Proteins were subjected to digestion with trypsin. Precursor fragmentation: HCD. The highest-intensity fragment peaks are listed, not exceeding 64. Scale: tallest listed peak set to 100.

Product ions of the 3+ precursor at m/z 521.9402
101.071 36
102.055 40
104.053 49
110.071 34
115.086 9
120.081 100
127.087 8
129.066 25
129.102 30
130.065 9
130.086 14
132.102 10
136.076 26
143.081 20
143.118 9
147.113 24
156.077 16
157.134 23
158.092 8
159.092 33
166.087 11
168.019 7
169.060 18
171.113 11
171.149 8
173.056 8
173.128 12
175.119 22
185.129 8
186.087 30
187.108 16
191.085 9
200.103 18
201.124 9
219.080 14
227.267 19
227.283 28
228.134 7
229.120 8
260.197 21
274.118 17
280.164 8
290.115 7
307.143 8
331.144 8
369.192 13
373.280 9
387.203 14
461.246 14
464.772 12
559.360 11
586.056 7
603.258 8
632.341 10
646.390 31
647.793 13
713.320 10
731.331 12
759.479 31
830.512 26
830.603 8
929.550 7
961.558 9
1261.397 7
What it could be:
#1 GQSMAQMALSWLLK (confidence 99%)
PTMs: none
Elemental formula: C69H114N18O19S2
Monoisotopic mass: 1562.7949 Da
Precursor error: +2.5 ppm
Bonds covered: 9 of 13
Measured neutral mass: 1562.799 Da
Stretches of unproven order: G1-Q2, S3-Q6
What each peak is:
* 147.113 = y1
* 260.197 = y2
* 373.280 = y3
* 559.360 = y4
* 646.390 = y5
* 759.479 = y6
* 830.512 = y7
* 961.558 = y8
* 186.087 = b2
* 603.258 = b6
* 129.102 = y1-H2O
* 130.086 = y1-NH3
* 169.060 = b2-NH3
* 158.092 = a2
* 290.115 = internal SMA
* 331.144 = internal MAQ
* 369.192 = internal LSW-H2O
* 387.203 = internal LSW
* 101.071 = imm(Q)
* 104.053 = imm(M)
* 159.092 = imm(W)